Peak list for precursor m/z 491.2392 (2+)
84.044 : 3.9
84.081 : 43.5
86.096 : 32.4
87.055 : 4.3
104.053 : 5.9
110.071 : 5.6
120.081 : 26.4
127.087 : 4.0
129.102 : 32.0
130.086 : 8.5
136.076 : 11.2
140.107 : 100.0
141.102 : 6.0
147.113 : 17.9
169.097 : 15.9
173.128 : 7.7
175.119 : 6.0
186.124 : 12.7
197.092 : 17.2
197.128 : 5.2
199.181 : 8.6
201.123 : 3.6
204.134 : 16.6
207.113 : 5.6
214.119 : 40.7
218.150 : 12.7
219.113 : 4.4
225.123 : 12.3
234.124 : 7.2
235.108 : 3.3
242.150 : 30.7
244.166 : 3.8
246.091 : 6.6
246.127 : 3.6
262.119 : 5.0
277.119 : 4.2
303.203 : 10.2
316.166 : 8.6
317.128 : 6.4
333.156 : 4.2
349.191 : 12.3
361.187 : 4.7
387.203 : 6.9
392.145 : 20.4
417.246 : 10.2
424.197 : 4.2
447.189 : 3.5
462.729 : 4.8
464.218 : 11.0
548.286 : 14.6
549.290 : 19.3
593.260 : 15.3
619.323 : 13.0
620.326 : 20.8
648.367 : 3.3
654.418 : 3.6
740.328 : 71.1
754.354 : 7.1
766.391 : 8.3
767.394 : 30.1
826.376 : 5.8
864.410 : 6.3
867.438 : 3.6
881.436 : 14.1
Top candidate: GK[Propionyl]FEDMAK 90%
Calculated monoisotopic mass: 980.4637 Da; Intensity explained: 38%; Bonds covered: 7 of 7; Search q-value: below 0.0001; Stretches of unproven order: none
Matched peaks: {"84.04": "immonium E-H2O", "84.08": "immonium K-NH3", "104.05": "immonium M", "120.08": "immonium F", "129.10": "y1-H2O", "130.09": "y1-NH3", "147.11": "y1", "201.12": "y2-NH3", "218.15": "y2", "225.12": "b2-NH3", "242.15": "b2", "349.19": "y3", "392.15": "internal FED", "447.19": "y4-NH3", "462.73": "y7 2+", "464.22": "y4", "593.26": "y5", "740.33": "y6"}

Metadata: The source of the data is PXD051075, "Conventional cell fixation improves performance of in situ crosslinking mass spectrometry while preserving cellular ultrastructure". Species in the dataset: Escherichia coli and Homo sapiens. Experimental condition: strain: A549; material: cells; treatment: no fixation; dose: 1 mM labeling reagent; time: 30 min labeling; medium: Ham's F-12K with 10% FBS. Enzymatic digestion was performed using trypsin. Instrument used: Orbitrap Eclipse. Fragmentation used: HCD.